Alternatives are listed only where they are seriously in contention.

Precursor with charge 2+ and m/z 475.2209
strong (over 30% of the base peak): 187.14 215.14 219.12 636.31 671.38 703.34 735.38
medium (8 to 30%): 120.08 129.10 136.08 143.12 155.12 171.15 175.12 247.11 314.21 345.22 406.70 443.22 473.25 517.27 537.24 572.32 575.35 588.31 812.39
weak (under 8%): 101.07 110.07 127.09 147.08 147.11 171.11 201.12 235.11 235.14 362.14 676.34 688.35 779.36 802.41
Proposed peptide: M[Oxidation]VDAGDLGR
Match confidence: probable
Chemical formula: C37H64N12O15S
Bonds covered: 6 of 8
Stretches of unproven order: G5-D6, L7-G8
Assignments:
175.12 → y1 +R
345.22 → y3 +LG
517.27 → y5 +GD
588.31 → y6 +A
703.34 → y7 +D
802.41 → y8 +V
247.11 → b2 +M[Oxidation]V
362.14 → b3 +D
443.22 → y4-NH3
219.12 → a2

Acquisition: The protein sample was treated with trypsin for digestion. Acquisition details: instrument Orbitrap Exploris 480, fragmentation HCD.